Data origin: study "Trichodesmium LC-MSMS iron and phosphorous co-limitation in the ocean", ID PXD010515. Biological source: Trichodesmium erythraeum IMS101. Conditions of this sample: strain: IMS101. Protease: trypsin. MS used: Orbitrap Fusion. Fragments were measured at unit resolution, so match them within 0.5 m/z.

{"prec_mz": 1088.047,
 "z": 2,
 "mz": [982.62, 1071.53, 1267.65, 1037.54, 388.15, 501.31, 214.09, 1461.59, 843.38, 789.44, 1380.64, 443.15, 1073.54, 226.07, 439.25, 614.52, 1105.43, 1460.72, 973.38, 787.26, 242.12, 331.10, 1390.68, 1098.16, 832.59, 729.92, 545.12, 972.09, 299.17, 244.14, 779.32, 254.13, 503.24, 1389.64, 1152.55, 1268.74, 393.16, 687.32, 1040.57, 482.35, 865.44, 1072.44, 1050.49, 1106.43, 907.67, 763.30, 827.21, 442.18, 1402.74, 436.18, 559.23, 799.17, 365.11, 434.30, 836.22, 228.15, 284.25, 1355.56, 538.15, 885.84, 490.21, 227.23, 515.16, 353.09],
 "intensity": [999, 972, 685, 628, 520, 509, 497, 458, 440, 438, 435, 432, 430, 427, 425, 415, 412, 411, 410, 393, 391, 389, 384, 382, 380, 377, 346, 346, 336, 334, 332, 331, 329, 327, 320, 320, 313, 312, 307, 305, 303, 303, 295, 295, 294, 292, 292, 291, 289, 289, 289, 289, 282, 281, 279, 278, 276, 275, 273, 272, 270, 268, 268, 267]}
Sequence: IANYPGVAGNISGNALLDEMR
Reliability: 0.90
Other contenders: n/a
Molecular formula: C93H151N27O31S
Theoretical neutral mass: 2174.0790 Da
Bond coverage: 6 of 20
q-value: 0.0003
From protein: Thioredoxin-disulfide reductase (Tery_1699, Q114W0)
Species: Trichodesmium erythraeum
Measured neutral mass: 2174.079 Da
Order not fixed by the main ion series: I1-N3, Y4-P5, G6-V7, N10-I11, S12-R21
Labelled peaks: b3 = 299.17, a4 = 434.30, b5 = 559.23, b9 = 843.38, y10 = 1105.43, y10 iso1 = 1106.43, y13 = 1389.64, y14 = 1460.72, y14 iso1 = 1461.59